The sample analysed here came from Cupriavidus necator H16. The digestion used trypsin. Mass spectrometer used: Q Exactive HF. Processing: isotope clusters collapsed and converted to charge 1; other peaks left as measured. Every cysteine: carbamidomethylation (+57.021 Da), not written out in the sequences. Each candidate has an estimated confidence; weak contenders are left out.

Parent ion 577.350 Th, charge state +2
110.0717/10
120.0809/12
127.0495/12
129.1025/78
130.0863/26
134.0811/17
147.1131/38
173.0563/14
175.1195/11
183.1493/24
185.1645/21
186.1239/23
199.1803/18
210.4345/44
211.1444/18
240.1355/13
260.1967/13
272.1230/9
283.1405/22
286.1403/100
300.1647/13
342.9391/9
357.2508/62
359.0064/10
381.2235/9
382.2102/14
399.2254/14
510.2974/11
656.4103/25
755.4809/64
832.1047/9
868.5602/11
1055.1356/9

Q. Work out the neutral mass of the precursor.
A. 1152.685 Da, i.e. (m/z − 1.00728) × 2.

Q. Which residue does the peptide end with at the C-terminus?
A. K, lysine.

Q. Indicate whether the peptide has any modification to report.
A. No modification to report.

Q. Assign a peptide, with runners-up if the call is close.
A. GDIIVNGKPIK
Assignment confidence: 0.99

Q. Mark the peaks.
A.
286.1403,b3
129.1025,y1-H2O
755.4809,y7
357.2508,y3
147.1131,y1
130.0863,y1-NH3
656.4103,y6
183.1493,int. PI-CO
186.1239,int. GK
211.1444,int. PI
399.2254,b4
173.0563,b2
300.1647,int. NGK
260.1967,y2
868.5602,y8